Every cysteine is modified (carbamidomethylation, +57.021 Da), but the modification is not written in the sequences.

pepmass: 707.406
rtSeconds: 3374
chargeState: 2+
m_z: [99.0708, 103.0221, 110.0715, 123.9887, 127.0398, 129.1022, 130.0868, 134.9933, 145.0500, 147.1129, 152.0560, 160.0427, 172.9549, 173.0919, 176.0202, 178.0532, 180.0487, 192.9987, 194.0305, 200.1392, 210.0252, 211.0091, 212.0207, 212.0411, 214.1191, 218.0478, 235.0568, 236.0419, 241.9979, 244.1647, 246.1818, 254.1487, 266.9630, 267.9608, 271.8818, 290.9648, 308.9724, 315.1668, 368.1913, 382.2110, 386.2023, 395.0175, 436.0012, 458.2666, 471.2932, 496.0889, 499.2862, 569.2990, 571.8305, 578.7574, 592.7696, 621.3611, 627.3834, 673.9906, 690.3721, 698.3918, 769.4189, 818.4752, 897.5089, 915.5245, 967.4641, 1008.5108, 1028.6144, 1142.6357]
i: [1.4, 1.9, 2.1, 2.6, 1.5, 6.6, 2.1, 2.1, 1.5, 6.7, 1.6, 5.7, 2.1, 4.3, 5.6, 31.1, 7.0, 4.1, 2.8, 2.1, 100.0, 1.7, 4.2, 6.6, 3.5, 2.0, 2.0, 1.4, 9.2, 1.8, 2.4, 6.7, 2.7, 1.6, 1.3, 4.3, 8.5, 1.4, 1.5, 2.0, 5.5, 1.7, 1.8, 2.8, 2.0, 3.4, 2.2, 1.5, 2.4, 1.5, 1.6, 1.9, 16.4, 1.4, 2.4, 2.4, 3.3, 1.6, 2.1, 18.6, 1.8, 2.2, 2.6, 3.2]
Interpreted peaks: 129.1022 [y1-H2O]; 130.0868 [y1-NH3]; 147.1129 [y1]; 173.0919 [b2]; 244.1647 [a3]; 246.1818 [y2]; 254.1487 [b3-H2O]; 315.1668 [internal-TVN]; 368.1913 [b4-H2O]; 386.2023 [b4]; 458.2666 [y9++]; 471.2932 [a5]; 499.2862 [b5]; 571.8305 [y11++]; 621.3611 [y12++]; 690.3721 [y7]; 698.3918 [prec-H2O++]; 818.4752 [y8]; 897.5089 [y9-H2O]; 915.5245 [y9]; 1028.6144 [y10]
Peptide: ATVNLPKGTGQTVK 99%
PTMs: none | Chemical formula: C61H108N18O20 | Calculated mass: 1412.7987 Da | Matched intensity: 23% | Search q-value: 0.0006 | Neutral mass: 1412.797 Da | Residues whose order the peaks leave open: A1-T2, G8-T12

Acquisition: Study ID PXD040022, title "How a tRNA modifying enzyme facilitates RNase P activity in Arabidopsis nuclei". Sample source (organism): Nicotiana benthamiana. Sample details: material: leaves; extract: immunoprecipitation. Proteolytic enzyme: trypsin. Data acquired on Q Exactive.